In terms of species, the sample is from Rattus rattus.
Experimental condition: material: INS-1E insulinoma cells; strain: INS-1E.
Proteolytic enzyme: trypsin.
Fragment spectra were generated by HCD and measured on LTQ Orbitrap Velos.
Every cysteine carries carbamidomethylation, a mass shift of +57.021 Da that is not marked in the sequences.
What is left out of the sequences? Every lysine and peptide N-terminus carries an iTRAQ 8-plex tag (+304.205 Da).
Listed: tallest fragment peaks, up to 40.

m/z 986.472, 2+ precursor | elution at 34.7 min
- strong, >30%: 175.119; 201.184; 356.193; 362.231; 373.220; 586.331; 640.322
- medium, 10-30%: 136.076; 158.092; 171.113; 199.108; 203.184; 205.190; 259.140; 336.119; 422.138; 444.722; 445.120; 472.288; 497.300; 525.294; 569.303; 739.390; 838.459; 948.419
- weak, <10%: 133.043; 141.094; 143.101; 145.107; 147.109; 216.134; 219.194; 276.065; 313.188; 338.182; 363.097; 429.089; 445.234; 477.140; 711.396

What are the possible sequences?
* GYDVVADCSDNVPTR (prob. 99%)

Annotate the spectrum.
m/z 133.043: immonium C(cam)
m/z 136.076: immonium Y
m/z 158.092: y1-NH3
m/z 171.113: int(VA)
m/z 175.119: y1
m/z 199.108: int(PT)
m/z 259.140: y2-NH3
m/z 276.065: int(DC)
m/z 356.193: y3-NH3
m/z 362.231: b1
m/z 363.097: int(DCS)
m/z 373.220: y3
m/z 472.288: y4
m/z 477.140: int(CSDN)
m/z 497.300: a2
m/z 525.294: b2
m/z 569.303: y5-NH3
m/z 586.331: y5
m/z 640.322: b3
m/z 711.396: a4
m/z 739.390: b4
m/z 838.459: b5
m/z 948.419: y8

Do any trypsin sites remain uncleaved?
Count: 0.

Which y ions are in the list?
y1, y3, y4, y5 and y8.